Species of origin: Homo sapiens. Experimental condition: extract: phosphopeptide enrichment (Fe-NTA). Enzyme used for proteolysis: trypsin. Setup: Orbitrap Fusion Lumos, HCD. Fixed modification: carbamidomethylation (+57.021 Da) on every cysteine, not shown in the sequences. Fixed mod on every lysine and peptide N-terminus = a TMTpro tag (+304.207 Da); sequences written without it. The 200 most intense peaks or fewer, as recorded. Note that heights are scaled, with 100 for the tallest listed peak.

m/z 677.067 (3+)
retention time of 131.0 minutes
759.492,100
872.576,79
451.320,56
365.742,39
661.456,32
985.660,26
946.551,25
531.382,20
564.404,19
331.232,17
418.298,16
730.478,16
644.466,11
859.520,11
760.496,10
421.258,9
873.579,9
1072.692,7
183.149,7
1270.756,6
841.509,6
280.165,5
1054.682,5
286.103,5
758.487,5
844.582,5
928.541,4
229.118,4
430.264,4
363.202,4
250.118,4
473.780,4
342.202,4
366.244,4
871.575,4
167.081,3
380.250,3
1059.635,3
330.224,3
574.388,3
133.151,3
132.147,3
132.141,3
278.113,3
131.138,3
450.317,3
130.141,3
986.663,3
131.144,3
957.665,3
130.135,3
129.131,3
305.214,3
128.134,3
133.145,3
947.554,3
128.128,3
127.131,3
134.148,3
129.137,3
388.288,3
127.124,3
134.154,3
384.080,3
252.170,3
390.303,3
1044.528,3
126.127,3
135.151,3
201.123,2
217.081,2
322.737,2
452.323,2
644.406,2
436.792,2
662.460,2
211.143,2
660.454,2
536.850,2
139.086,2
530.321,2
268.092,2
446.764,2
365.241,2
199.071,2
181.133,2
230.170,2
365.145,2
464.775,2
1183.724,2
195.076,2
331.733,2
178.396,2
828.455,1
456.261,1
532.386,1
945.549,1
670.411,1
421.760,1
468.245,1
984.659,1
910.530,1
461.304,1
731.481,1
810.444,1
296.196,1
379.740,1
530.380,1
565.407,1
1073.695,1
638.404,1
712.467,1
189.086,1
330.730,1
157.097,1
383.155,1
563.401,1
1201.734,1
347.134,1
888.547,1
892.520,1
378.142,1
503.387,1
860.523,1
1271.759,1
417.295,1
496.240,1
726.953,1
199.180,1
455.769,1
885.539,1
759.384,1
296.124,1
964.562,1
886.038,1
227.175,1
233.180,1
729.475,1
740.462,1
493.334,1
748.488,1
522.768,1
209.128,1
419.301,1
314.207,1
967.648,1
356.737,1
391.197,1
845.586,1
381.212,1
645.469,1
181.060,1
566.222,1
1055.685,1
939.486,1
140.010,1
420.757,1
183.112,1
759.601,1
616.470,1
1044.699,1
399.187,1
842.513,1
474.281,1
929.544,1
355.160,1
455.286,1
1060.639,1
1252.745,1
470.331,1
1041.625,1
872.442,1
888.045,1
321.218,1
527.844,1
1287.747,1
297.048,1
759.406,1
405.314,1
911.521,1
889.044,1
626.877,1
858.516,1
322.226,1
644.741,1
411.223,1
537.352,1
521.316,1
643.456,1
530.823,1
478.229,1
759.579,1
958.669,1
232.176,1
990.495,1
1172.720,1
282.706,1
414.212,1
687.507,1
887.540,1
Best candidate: IILDLISES(+79.97)PIK (prob. 0.99)
Intensity explained: 82%; Cleavages seen: 11 of 11; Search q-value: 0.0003; Protein: Heterogeneous nuclear ribonucleoprotein K (HNRNPK, P61978)
Annotated peaks: 451.320: y1, 564.404: y2, 282.706: y2++, 661.456: y3, 331.232: y3++, 828.455: y4, 1044.528: y6, 522.768: y6++, 418.298: b1, 531.382: b2, 644.466: b3, 759.492: b4, 872.576: b5, 985.660: b6, 1072.692: b7, 1201.734: b8, 730.478: y4-H3PO4, 810.444: y4-H2O, 365.742: y4-H3PO4++, 859.520: y5-H3PO4, 939.486: y5-H2O, 430.264: y5-H3PO4++, 946.551: y6-H3PO4, 473.780: y6-H3PO4++, 1059.635: y7-H3PO4, 530.321: y7-H3PO4++, 1172.720: y8-H3PO4, 1287.747: y9-H3PO4, 967.648: b6-H2O, 1054.682: b7-H2O, 1183.724: b8-H2O, 1270.756: b9-H3PO4, 390.303: a1, 503.387: a2, 616.470: a3, 844.582: a5, 957.665: a6, 1044.699: a7, 644.406: parent-H3PO4+++, 183.112: int. IS-H2O, 183.149: int. PI-CO, 189.086: int. SE-CO, 199.071: int. SE-H2O, 199.180: int. IL-CO, 201.123: int. IS, 211.143: int. PI, 217.081: int. SE, 227.175: int. IL, 229.118: int. LD, 296.196: int. LIS-H2O, 297.048: int. ES(+79.97), 314.207: int. LIS, 342.202: int. ILD, 378.142: int. S(+79.97)PI, 384.080: int. SES(+79.97), 455.286: int. ILDL, 305.214: intact tag, 126.127: reporter, 127.124: reporter, 127.131: reporter, 128.128: reporter, 128.134: reporter, 129.131: reporter, 129.137: reporter, 130.135: reporter, 130.141: reporter, 131.138: reporter, 131.144: reporter, 132.141: reporter, 132.147: reporter, 133.145: reporter, 133.151: reporter, 134.148: reporter, 134.154: reporter, 135.151: reporter, 331.733: y3++ 13C, 366.244: y4-H3PO4++ 13C, 419.301: b1 13C, 452.323: y1 13C, 474.281: y6-H3PO4++ 13C, 530.823: y7-H3PO4++ 13C, 532.386: b2 13C, 565.407: y2 13C, 644.741: parent-H3PO4+++ 13C, 645.469: b3 13C, 662.460: y3 13C, 731.481: y4-H3PO4 13C, 760.496: b4 13C, 845.586: a5 13C, 860.523: y5-H3PO4 13C, 873.579: b5 13C, 947.554: y6-H3PO4 13C, 958.669: a6 13C, 986.663: b6 13C, 1055.685: b7-H2O 13C, 1060.639: y7-H3PO4 13C, 1073.695: b7 13C, 1271.759: b9-H3PO4 13C